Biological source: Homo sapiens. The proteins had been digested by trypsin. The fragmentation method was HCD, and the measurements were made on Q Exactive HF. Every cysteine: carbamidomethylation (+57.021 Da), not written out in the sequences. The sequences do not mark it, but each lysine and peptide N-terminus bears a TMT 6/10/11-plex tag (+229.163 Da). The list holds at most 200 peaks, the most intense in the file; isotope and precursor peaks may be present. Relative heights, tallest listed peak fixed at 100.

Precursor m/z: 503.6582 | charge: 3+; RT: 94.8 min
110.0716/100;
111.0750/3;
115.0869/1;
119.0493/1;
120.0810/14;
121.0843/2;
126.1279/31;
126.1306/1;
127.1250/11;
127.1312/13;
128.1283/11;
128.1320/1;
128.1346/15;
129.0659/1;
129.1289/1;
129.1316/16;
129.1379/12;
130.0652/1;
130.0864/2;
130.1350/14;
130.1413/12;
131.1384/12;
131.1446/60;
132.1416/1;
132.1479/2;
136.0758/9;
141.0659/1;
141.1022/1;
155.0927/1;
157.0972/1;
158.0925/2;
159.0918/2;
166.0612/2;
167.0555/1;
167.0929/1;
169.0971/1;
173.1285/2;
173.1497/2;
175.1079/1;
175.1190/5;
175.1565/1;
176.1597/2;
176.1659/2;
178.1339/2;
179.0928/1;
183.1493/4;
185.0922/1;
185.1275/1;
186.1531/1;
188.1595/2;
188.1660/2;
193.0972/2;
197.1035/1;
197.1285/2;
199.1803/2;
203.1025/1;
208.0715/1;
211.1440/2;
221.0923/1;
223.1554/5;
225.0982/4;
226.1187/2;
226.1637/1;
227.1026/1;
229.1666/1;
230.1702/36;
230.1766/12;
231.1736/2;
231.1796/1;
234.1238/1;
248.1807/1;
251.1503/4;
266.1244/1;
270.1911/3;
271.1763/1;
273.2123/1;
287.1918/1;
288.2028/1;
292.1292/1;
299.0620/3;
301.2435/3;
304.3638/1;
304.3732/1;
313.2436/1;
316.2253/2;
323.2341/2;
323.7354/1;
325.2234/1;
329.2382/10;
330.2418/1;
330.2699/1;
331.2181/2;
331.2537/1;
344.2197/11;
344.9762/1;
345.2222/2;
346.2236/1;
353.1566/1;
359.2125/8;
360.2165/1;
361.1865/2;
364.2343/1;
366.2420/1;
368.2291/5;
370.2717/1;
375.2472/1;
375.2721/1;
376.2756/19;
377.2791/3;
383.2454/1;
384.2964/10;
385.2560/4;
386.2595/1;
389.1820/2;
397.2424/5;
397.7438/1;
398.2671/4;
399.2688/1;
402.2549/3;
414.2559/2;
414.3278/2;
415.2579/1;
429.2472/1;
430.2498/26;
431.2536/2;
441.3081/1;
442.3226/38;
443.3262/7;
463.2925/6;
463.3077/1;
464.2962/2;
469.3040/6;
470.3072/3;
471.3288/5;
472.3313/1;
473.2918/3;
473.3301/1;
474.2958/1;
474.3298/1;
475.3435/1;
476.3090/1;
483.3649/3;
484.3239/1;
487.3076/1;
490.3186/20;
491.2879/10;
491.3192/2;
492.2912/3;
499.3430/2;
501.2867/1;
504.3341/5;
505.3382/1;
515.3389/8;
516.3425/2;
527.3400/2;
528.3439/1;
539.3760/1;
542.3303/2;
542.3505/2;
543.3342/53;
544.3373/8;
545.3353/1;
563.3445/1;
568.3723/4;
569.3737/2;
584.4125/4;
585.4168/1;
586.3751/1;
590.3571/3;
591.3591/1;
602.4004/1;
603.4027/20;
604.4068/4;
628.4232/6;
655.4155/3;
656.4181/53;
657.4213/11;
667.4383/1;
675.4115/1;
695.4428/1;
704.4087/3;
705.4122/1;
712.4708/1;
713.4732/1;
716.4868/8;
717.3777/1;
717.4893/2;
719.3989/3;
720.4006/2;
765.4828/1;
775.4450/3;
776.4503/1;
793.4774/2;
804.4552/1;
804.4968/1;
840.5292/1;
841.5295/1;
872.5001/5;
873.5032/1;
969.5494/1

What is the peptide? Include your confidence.
EALLHLLNK [very strong, 99%]

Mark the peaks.
imm H 110.0716
imm H 13C 111.0750
reporter ion 126.1279
reporter ion 126.1306
reporter ion 127.1250
reporter ion 127.1312
reporter ion 128.1283
reporter ion 128.1320
reporter ion 128.1346
reporter ion 129.1289
reporter ion 129.1316
reporter ion 129.1379
reporter ion 130.1350
reporter ion 130.1413
reporter ion 131.1384
reporter ion 131.1446
reporter ion 13C 132.1416
reporter ion 13C 132.1479
int(AL) 185.1275
int(LH-CO) 223.1554
cleaved tag 230.1702
cleaved tag 13C 231.1736
int(LH) 251.1503
a1 331.2181
b1 359.2125
b1 13C 360.2165
int(LLH) 364.2343
y1 376.2756
y1 13C 377.2791
b5++ 397.2424
b5++ 13C 397.7438
a2 402.2549
b2 430.2498
b2 13C 431.2536
y2-NH3 473.2918
y2-NH3 13C 474.2958
y2 490.3186
y2 13C 491.3192
a3 515.3389
a3 13C 516.3425
b3 543.3342
b3 13C 544.3373
y3-NH3 586.3751
y3 603.4027
y3 13C 604.4068
a4 628.4232
b4 656.4181
b4 13C 657.4213
y4 716.4868
y4 13C 717.4893
a5 765.4828
b5 793.4774

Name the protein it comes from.
Zinc finger FYVE domain-containing protein 26 (ZFYVE26, Q68DK2), residues 2188 to 2196.

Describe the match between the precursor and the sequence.
Expected m/z 503.6570; deviation +2.4 ppm.